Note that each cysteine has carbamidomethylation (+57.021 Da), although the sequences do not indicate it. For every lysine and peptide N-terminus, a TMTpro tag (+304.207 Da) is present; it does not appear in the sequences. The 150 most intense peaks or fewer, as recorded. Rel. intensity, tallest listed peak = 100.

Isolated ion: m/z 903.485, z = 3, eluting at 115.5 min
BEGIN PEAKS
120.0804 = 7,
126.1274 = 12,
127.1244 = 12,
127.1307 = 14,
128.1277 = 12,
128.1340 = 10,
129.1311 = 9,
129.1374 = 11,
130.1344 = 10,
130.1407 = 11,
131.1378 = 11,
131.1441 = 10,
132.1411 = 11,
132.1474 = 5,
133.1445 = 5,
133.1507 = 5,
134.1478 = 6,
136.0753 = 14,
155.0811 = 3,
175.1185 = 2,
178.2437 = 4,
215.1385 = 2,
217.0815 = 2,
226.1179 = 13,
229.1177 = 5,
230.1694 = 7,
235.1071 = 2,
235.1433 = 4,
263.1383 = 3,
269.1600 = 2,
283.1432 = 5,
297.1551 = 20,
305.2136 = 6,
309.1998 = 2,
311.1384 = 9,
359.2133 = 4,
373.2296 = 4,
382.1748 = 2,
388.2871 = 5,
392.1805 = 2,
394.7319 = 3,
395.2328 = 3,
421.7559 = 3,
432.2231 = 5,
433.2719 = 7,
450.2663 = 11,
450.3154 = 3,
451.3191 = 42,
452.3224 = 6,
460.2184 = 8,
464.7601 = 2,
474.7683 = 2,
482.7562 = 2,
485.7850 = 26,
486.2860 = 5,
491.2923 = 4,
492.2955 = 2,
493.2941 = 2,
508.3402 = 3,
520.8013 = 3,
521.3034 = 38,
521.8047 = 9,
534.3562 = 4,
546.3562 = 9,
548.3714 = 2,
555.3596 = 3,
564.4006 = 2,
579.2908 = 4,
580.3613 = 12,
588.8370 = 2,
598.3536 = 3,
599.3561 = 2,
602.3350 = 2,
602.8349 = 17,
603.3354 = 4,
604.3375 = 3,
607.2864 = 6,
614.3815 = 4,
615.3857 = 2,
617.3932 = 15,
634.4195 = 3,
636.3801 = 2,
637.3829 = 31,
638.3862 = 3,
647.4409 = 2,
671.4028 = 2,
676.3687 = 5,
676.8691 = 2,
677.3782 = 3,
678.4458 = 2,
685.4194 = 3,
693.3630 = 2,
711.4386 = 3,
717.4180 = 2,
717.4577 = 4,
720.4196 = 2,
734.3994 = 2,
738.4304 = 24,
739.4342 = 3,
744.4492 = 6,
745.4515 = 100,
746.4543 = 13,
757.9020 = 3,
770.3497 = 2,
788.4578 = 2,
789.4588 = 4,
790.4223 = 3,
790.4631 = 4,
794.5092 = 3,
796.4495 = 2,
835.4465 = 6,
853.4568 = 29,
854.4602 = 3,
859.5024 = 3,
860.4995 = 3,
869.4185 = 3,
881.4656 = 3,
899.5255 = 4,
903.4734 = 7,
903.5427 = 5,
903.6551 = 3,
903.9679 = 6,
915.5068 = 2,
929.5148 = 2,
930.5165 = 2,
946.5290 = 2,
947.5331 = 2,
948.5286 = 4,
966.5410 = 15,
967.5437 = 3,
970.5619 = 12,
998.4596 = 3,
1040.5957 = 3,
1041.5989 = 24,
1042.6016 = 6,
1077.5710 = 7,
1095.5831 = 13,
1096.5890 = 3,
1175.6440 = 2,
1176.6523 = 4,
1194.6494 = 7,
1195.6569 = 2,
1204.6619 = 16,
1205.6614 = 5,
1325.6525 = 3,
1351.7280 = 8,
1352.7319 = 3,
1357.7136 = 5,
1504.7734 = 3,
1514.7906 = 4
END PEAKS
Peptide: QIAQPGAAYFYVELDTGEK (very high, 99%)
Molecular formula: C112[13C]14H192N24[15N]4O37
Matched intensity: 69%
Bond coverage: 17 of 18
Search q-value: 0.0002
Taxon: Homo sapiens
Precursor neutral mass: 2707.433 Da
Annotated peaks: 120.0804 is imm. F; 126.1274 is reporter ion; 127.1244 is reporter ion; 127.1307 is reporter ion; 128.1277 is reporter ion; 128.1340 is reporter ion; 129.1311 is reporter ion; 129.1374 is reporter ion; 130.1344 is reporter ion; 130.1407 is reporter ion; 131.1378 is reporter ion; 131.1441 is reporter ion; 132.1411 is reporter ion; 132.1474 is reporter ion; 133.1445 is reporter ion; 133.1507 is reporter ion; 134.1478 is reporter ion; 136.0753 is imm. Y; 155.0811 is internal PG; 217.0815 is internal DT; 226.1179 is internal QP; 229.1177 is internal VE; 235.1071 is internal AY; 235.1433 is internal YV-CO; 263.1383 is internal YV; 283.1432 is internal YF-CO; 297.1551 is internal AQP; 305.2136 is tag ion; 311.1384 is internal YF; 382.1748 is internal AYF; 392.1805 is internal YVE; 433.2719 is b1; 451.3191 is y1; 452.3224 is y1 M+1; 460.2184 is internal PGAAY; 474.7683 is y6-H2O++; 546.3562 is b2; 580.3613 is y2; 607.2864 is internal PGAAYF; 617.3932 is b3; 637.3829 is y3; 638.3862 is y3 M+1; 717.4577 is a4; 720.4196 is y4-H2O; 738.4304 is y4; 739.4342 is y4 M+1; 745.4515 is b4; 746.4543 is b4 M+1; 835.4465 is y5-H2O; 853.4568 is y5; 854.4602 is y5 M+1; 899.5255 is b6; 948.5286 is y6-H2O; 966.5410 is y6; 967.5437 is y6 M+1; 970.5619 is b7; 1041.5989 is b8; 1042.6016 is b8 M+1; 1077.5710 is y7-H2O; 1095.5831 is y7; 1096.5890 is y7 M+1; 1194.6494 is y8; 1195.6569 is y8 M+1; 1204.6619 is b9; 1205.6614 is b9 M+1; 1351.7280 is b10; 1352.7319 is b10 M+1; 1357.7136 is y9; 1504.7734 is y10; 1514.7906 is b11

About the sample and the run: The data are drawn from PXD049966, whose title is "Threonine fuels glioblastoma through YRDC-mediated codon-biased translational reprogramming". Species: Homo sapiens. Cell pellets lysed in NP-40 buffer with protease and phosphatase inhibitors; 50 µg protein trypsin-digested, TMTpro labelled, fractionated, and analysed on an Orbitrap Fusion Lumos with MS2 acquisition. Experimental condition: strain: GSC456; material: glioblastoma stem cells; health: glioblastoma; fraction: 04. The protein sample was treated with trypsin for digestion. Acquisition details: instrument Orbitrap Fusion Lumos, fragmentation HCD.